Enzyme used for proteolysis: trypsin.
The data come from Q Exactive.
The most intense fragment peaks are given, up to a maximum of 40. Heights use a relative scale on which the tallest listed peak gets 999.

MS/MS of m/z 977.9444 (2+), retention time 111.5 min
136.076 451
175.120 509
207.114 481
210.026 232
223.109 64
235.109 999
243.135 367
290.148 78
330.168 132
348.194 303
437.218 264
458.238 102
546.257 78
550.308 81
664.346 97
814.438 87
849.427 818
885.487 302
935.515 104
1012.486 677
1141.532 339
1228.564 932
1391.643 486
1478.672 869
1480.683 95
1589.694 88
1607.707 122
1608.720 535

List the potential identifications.
  AYLESYSEYGQNLFDR	99%

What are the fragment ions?
136.076 imm. Y, 175.120 y1, 207.114 a2, 235.109 b2, 243.135 LE internal, 290.148 y2, 330.168 LES internal, 348.194 b3, 437.218 y3, 546.257 b5-H2O, 550.308 y4, 664.346 y5, 849.427 y7, 1012.486 y8, 1141.532 y9, 1228.564 y10, 1391.643 y11, 1478.672 y12, 1589.694 y13-H2O, 1607.707 y13

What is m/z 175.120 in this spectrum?
The ion y1 accounts for m/z 175.120: the last residue (R), charge 1+.

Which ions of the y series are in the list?
y1, y2, y3, y4, y5, y7, y8, y9, y10, y11, y12 and y13.

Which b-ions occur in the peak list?
b2 and b3.